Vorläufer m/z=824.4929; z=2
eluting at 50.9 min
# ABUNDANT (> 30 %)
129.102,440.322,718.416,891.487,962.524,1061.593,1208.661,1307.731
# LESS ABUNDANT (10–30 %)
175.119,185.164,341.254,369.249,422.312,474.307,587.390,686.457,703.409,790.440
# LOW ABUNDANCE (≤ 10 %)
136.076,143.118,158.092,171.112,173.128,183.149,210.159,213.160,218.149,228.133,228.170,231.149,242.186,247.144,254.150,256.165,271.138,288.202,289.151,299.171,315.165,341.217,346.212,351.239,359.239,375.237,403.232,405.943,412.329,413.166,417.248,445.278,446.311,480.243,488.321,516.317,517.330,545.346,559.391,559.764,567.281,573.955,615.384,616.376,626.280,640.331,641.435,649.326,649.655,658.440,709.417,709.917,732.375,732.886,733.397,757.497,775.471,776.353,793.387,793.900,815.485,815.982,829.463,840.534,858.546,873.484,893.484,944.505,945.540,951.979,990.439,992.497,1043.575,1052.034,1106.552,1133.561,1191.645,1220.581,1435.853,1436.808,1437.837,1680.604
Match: VIKVFVATSSGSIAIR
Certainty: very high, 99%
Monoisotopic mass: 1646.9719 Da; Precursor error: -0.4 ppm; Matched intensity: 71%; Cleavages seen: 12 of 15; Organism: Homo sapiens; Measured neutral mass: 1646.971 Da; Stretches of unproven order: V1-I2, G11-I13
Peaks accounted for: 175.119 (y1 +R); 288.202 (y2 +I); 359.239 (y3 +A); 616.376 (y6 +GSI); 703.409 (y7 +S); 790.440 (y8 +S); 891.487 (y9 +T); 962.524 (y10 +A); 1061.593 (y11 +V); 1208.661 (y12 +F); 1307.731 (y13 +V); 718.416 (y14++ +K); 213.160 (b2 +VI); 341.254 (b3 +K); 440.322 (b4 +V); 587.390 (b5 +F); 686.457 (b6 +V); 757.497 (b7 +A); 858.546 (b8 +T); 158.092 (y1-NH3); 873.484 (y9-H2O); 944.505 (y10-H2O); 1043.575 (y11-H2O); 1191.645 (y12-NH3); 709.417 (y14-H2O++); 422.312 (b4-H2O); 840.534 (b8-H2O); 185.164 (a2); 412.329 (a4); 815.485 (precursor-H2O++); 815.982 (precursor-NH3++); 143.118 (internal VA-CO); 171.112 (internal VA); 228.170 (internal KV); 242.186 (internal IK); 247.144 (internal VF); 346.212 (internal VFV); 375.237 (internal KVF); 417.248 (internal VFVA); 474.307 (internal KVFV); 488.321 (internal IKVF); 709.917 (y14-H2O++ M+1)

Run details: The material is from Homo sapiens. The fragmentation method was HCD.